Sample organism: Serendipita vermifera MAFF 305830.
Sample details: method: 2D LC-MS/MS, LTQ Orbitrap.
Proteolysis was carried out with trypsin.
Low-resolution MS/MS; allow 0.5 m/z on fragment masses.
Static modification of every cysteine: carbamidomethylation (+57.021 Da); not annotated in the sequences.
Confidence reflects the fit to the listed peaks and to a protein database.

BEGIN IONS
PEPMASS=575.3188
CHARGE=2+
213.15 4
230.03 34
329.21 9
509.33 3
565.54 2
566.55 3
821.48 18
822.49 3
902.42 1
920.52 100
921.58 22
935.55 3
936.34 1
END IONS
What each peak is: 230.03 (y2 +PN) | 329.21 (y3 +V) | 935.55 (y9) | 821.48 (b8) | 920.52 (b9 +V) | 509.33 (b10 2+ +P) | 213.15 (y2-NH3) | 566.55 (precursor-H2O 2+) | 822.49 (b8 M+1) | 921.58 (b9 M+1)
Sequence: ITGEIHGLVPN
Confidence in the match: fairly high
Mods: none
Formula: C51H84N14O16
Calculated mass: 1148.6190 Da
Mass error: +3.5 ppm
Bond coverage: 4 of 10
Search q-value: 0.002
Organism: Serendipita vermifera
Neutral mass: 1148.623 Da
Peptide ends: one end was not made by the enzyme
Stretches of unproven order: I1-T2, G3-L8